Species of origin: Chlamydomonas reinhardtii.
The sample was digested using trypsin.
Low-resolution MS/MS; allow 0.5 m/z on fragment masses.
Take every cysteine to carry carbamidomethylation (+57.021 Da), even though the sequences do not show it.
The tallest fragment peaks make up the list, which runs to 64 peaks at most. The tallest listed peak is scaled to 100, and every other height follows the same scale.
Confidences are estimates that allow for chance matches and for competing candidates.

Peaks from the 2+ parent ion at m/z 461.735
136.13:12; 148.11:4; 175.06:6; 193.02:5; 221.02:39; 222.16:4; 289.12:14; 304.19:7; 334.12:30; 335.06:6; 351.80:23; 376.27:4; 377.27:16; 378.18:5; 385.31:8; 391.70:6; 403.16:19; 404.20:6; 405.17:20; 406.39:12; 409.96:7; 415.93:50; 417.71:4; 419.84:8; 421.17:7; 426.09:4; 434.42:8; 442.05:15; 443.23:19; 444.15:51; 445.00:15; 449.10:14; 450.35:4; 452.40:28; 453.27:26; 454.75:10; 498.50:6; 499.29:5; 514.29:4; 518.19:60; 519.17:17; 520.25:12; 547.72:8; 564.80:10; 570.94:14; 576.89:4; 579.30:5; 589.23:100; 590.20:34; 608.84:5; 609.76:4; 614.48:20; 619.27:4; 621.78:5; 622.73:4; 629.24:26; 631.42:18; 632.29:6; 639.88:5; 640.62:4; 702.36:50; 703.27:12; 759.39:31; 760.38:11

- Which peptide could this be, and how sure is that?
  {"YGLADVER": 0.99}

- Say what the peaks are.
  m/z 175.06: y1
m/z 193.02: a2
m/z 221.02: b2
m/z 304.19: y2
m/z 334.12: b3
m/z 351.80: y6^2
m/z 403.16: y3
m/z 404.20: y3 M+1
m/z 405.17: b4
m/z 518.19: y4
m/z 519.17: y4 M+1
m/z 589.23: y5
m/z 590.20: y5 M+1
m/z 619.27: b6
m/z 702.36: y6
m/z 703.27: y6 M+1
m/z 759.39: y7
m/z 760.38: y7 M+1

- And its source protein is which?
  Large ribosomal subunit protein bL9c (CHLRE_06g307950v5, A0A2K3DRF9), residues 153 to 160.

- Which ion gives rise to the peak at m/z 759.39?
  For m/z 759.39, the assignment is y7: the last 7 residues (GLADVER), charge 1+.

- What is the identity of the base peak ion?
  The signal at m/z 589.23 is annotated y5: the last 5 residues (ADVER), charge 1+.